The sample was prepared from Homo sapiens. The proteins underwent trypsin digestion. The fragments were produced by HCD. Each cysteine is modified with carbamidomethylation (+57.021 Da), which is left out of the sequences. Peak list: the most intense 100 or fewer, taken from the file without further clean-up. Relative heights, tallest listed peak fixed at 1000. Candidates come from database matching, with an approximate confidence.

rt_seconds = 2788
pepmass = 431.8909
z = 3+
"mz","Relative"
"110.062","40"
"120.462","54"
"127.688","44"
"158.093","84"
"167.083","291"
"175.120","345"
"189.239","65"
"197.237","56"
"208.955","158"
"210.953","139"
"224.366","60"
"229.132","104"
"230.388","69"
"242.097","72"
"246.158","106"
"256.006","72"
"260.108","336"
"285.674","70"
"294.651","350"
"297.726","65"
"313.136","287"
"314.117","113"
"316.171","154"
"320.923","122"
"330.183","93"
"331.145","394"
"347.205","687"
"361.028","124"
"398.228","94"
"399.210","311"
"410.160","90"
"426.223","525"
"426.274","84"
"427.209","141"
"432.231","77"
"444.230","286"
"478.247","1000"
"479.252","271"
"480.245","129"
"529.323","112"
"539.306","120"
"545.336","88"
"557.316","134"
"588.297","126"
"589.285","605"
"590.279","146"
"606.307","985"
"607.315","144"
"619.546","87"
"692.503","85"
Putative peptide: QMALLMQMTAR
Chance of being right: 0.99
Other possibilities: n/a
Modifications: none | Precursor error: +8.1 ppm | Matched intensity: 73% | Bonds covered: 9 of 10 | From protein: Ankyrin repeat domain-containing protein 12 (ANKRD12, Q6UB98) | Protein positions: 136-146 | Organism: Homo sapiens
Annotation: 478.25 is y4, 606.31 is y5, 347.21 is y3, 589.29 is y5-NH3, 426.22 is b4-H2O, 331.15 is b3, 294.65 is y5-H2O 2+, 175.12 is y1, 260.11 is b2, 313.14 is b3-H2O, 444.23 is b4, 479.25 is y4 isotope, 316.17 is int. MAL, 607.32 is y5 isotope, 557.32 is b5, 588.30 is y5-H2O, 539.31 is b5-H2O, 314.12 is b3-NH3, 529.32 is a5, 246.16 is y2, 229.13 is y2-NH3, 330.18 is y3-NH3, 158.09 is y1-NH3, 242.10 is b2-H2O